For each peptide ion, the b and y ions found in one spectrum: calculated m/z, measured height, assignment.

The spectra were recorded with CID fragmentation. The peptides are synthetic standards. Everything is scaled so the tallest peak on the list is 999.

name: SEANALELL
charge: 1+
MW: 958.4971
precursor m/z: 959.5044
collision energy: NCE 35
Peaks
402.1619,20 [b4]
473.1991,70 [b5]
487.3126,30 [y4]
558.3497,40 [y5]
586.2831,170 [b6]
672.3926,40 [y6]
715.3257,440 [b7]
743.4298,50 [y7]
828.4098,999 [b8]
$$$$

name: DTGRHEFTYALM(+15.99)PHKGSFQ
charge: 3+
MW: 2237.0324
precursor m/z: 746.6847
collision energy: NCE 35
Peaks
294.1448,37 [y2]
348.6566,19 [b6²⁺]
352.1797,37 [y6²⁺]
400.7061,111 [y7²⁺]
422.1908,19 [b7²⁺]
430.2045,37 [b4]
438.1983,19 [y4]
472.7147,148 [b8²⁺]
474.2238,74 [y8²⁺]
530.7659,111 [y9²⁺]
554.2463,166 [b9²⁺]
566.2933,166 [y5]
567.2634,92 [b5]
589.7649,555 [b10²⁺]
646.3069,684 [b11²⁺]
647.8161,37 [y11²⁺]
696.3060,92 [b6]
698.3399,259 [y12²⁺]
703.3522,314 [y6]
719.8246,851 [b12²⁺]
768.3510,19 [b13²⁺]
800.4050,999 [y7]
836.8805,204 [b14²⁺]
843.3744,55 [b7]
900.9279,92 [b15²⁺]
904.9249,37 [y15²⁺]
929.4387,55 [b16²⁺]
944.4221,111 [b8]
947.4404,204 [y8]
972.9547,130 [b17²⁺]
982.9754,37 [y16²⁺]
1011.4861,19 [y17²⁺]
1046.4889,611 [b18²⁺]
1060.5244,92 [y9]
1062.0100,55 [y18²⁺]
1107.4854,74 [b9]
1131.5615,74 [y10]
1178.5225,92 [b10]
1291.6066,55 [b11]
1438.6420,55 [b12]
$$$$

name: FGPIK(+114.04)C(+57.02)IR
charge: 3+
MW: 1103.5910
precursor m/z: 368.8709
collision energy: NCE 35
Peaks
175.1190,50 [y1]
205.0972,200 [b2]
224.6205,20 [y3²⁺]
288.2030,110 [y2]
302.1499,40 [b3]
329.1896,90 [b5²⁺]
345.6894,400 [y4²⁺]
402.2314,40 [y5²⁺]
409.2049,20 [b6²⁺]
415.2340,150 [b4]
448.2337,260 [y3]
450.7578,999 [y6²⁺]
465.7469,10 [b7²⁺]
479.2686,330 [y7²⁺]
$$$$

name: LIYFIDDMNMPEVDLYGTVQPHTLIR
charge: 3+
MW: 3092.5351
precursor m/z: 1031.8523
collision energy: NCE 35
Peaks
390.2387,40 [b3]
401.2871,30 [y3]
482.2903,10 [y8²⁺]
502.3347,30 [y4]
532.8142,10 [y9²⁺]
537.3071,120 [b4]
561.3250,20 [y10²⁺]
639.3937,20 [y5]
642.8566,30 [y11²⁺]
650.3912,90 [b5]
699.3986,60 [y12²⁺]
736.4464,200 [y6]
756.9121,40 [y13²⁺]
765.4182,50 [b6]
806.4463,50 [y14²⁺]
864.5050,130 [y7]
870.9676,60 [y15²⁺]
880.4451,90 [b7]
919.4940,959 [y16²⁺]
963.5734,80 [y8]
985.0142,370 [y17²⁺]
1011.4856,110 [b8]
1042.0356,90 [y18²⁺]
1064.6211,40 [y9]
1107.5559,210 [y19²⁺]
1121.6426,80 [y10]
1125.5286,70 [b9]
1165.0693,100 [y20²⁺]
1222.5829,999 [y21²⁺]
1256.5690,160 [b10]
1279.1249,500 [y22²⁺]
1284.7059,70 [y11]
1296.6111,20 [b22²⁺]
1347.1349,10 [b23²⁺]
1352.6591,370 [y23²⁺]
1353.6217,340 [b11]
1397.7899,40 [y12]
1403.6770,20 [b24²⁺]
1434.1908,260 [y24²⁺]
1460.2190,20 [b25²⁺]
1482.6643,10 [b12]
1490.7328,20 [y25²⁺]
1512.8169,20 [y13]
1581.7328,20 [b13]
$$$$

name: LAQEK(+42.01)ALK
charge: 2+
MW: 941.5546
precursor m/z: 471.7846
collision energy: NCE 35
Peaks
147.1128,120 [y1]
185.1284,230 [b2]
260.1969,130 [y2]
313.1870,120 [b3]
331.2340,120 [y3]
342.1898,10 [b6²⁺]
379.7240,999 [y6²⁺]
398.7318,20 [b7²⁺]
415.2425,190 [y7²⁺]
442.2296,100 [b4]
501.3395,170 [y4]
612.3351,90 [b5]
630.3821,460 [y5]
683.3723,120 [b6]
758.4407,989 [y6]
796.4564,400 [b7]
829.4778,190 [y7]
$$$$

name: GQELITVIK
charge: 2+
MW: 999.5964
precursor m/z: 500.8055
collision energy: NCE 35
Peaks
147.1128,40 [y1]
186.0873,300 [b2]
260.1969,90 [y2]
287.2021,10 [y5²⁺]
315.1299,160 [b3]
343.7442,20 [y6²⁺]
359.2653,90 [y3]
408.2655,30 [y7²⁺]
428.2140,180 [b4]
460.3130,500 [y4]
472.2948,410 [y8²⁺]
541.2980,240 [b5]
573.3970,420 [y5]
642.3457,110 [b6]
686.4811,519 [y6]
741.4141,60 [b7]
815.5237,999 [y7]
854.4982,190 [b8]
$$$$

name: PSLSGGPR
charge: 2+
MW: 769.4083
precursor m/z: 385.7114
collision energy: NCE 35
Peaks
175.1190,55 [y1]
185.0921,383 [b2]
272.1717,55 [y2]
293.6690,41 [y6²⁺]
298.1761,164 [b3]
329.1932,260 [y3]
442.2296,27 [b5]
473.2467,972 [y5]
586.3307,999 [y6]
673.3628,534 [y7]
$$$$

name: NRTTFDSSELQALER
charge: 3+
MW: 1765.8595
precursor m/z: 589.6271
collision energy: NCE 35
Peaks
175.1190,100 [y1]
244.6450,20 [y4²⁺]
304.1616,539 [y2]
308.6743,40 [y5²⁺]
310.6612,10 [b5²⁺]
365.2163,160 [y6²⁺]
368.1747,10 [b6²⁺]
372.1990,30 [b3]
411.6907,70 [b7²⁺]
417.2456,390 [y3]
429.7376,30 [y7²⁺]
455.2067,70 [b8²⁺]
473.2467,100 [b4]
488.2827,669 [y4]
516.7697,70 [y9²⁺]
519.7280,450 [b9²⁺]
574.2831,80 [y10²⁺]
576.2700,999 [b10²⁺]
616.3413,480 [y5]
620.3151,40 [b5]
640.2993,799 [b11²⁺]
647.8173,30 [y11²⁺]
675.8179,819 [b12²⁺]
729.4254,280 [y6]
732.3599,849 [b13²⁺]
735.3420,110 [b6]
748.8650,60 [y13²⁺]
796.8812,470 [b14²⁺]
822.3741,60 [b7]
826.9156,10 [y14²⁺]
858.4680,50 [y7]
909.4061,60 [b8]
945.5000,40 [y8]
1032.5320,40 [y9]
1038.4487,120 [b9]
1151.5327,40 [b10]
$$$$

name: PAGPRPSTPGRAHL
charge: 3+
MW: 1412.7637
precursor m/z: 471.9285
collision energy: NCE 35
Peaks
169.0972,50 [b2]
226.1186,20 [b3]
269.1608,30 [y2]
325.6903,230 [y6²⁺]
332.1823,20 [b7²⁺]
340.1979,10 [y3]
376.2141,10 [y7²⁺]
382.7061,110 [b8²⁺]
419.7301,30 [y8²⁺]
431.2325,20 [b9²⁺]
459.7432,210 [b10²⁺]
479.2725,10 [b5]
537.7938,20 [b11²⁺]
553.3205,30 [y5]
576.3253,10 [b6]
594.8334,60 [y11²⁺]
623.3442,999 [y12²⁺]
641.8418,360 [b13²⁺]
650.3733,250 [y6]
658.8627,390 [y13²⁺]
663.3573,40 [b7]
764.4050,50 [b8]
$$$$

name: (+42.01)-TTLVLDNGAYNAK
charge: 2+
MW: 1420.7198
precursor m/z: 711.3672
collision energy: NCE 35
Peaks
218.1499,80 [y2]
245.1132,20 [b2]
312.1610,140 [y6²⁺]
332.1928,270 [y3]
358.1973,420 [b3]
369.1825,30 [y7²⁺]
457.2657,999 [b4]
483.2380,30 [y9²⁺]
495.2562,420 [y4]
532.7722,80 [y10²⁺]
566.2933,130 [y5]
570.3497,330 [b5]
589.3142,100 [y11²⁺]
623.3148,290 [y6]
639.8381,140 [y12²⁺]
685.3767,160 [b6]
737.3577,280 [y7]
799.4196,70 [b7]
852.3846,639 [y8]
856.4411,230 [b8]
927.4782,360 [b9]
965.4687,779 [y9]
1064.5371,170 [y10]
1090.5415,270 [b10]
1177.6212,20 [y11]
1204.5845,120 [b11]
1275.6216,190 [b12]
1278.6688,10 [y12]
$$$$